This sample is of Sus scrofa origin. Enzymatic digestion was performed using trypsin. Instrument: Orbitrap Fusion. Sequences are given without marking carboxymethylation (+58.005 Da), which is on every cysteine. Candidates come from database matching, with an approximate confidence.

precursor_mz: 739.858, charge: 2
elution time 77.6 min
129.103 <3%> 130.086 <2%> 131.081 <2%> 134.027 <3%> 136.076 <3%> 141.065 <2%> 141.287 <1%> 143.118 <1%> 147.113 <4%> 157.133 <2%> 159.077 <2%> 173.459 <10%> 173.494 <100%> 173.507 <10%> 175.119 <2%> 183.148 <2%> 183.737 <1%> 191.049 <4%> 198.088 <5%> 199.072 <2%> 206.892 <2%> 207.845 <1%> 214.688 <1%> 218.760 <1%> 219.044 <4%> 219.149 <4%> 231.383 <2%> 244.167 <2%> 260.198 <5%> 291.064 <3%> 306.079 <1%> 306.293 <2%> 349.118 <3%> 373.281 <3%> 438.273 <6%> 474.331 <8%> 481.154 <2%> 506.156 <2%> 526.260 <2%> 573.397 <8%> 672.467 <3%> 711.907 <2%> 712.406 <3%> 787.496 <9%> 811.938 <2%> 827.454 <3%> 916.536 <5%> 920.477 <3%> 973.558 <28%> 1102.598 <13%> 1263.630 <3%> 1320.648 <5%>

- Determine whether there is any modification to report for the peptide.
  Modifications to report: none.

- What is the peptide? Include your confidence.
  {"ASGCEGEDVVTLLK": "99%"}

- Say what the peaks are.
  y1 147.113; y2 260.198; y3 373.281; y4 474.331; y5 573.397; y6 672.467; y7 787.496; y8 916.536; y9 973.558; y10 1102.598; y11 1263.630; y12 1320.648; b2 159.077; b5 506.156; y1-H2O 129.103; y1-NH3 130.086; b2-H2O 141.065; b3-H2O 198.088; a2 131.081

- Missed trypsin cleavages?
  It has none.

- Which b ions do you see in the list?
  b2 and b5.

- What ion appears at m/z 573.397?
  m/z 573.397 is y5: the last 5 residues (VTLLK), charge 1+.